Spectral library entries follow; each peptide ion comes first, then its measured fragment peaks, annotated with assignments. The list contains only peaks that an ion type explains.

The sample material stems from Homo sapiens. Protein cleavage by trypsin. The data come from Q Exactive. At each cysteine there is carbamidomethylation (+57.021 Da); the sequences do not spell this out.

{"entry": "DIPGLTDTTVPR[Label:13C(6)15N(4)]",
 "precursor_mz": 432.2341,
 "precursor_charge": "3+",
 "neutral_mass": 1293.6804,
 "peakList": [[185.128, 20.9, "y1"], [201.124, 100.0, "a2"], [229.119, 5.1, "b2"], [268.166, 10.7, "internal IPG"], [282.180, 33.3, "y2"], [381.250, 10.5, "y3"], [482.296, 14.6, "y4"], [484.238, 6.0, "internal PGLTD"], [583.345, 11.8, "y5"], [698.371, 6.3, "y6"], [799.417, 6.4, "y7"], [969.520, 7.2, "y9"]]}
Estimated probability: 99%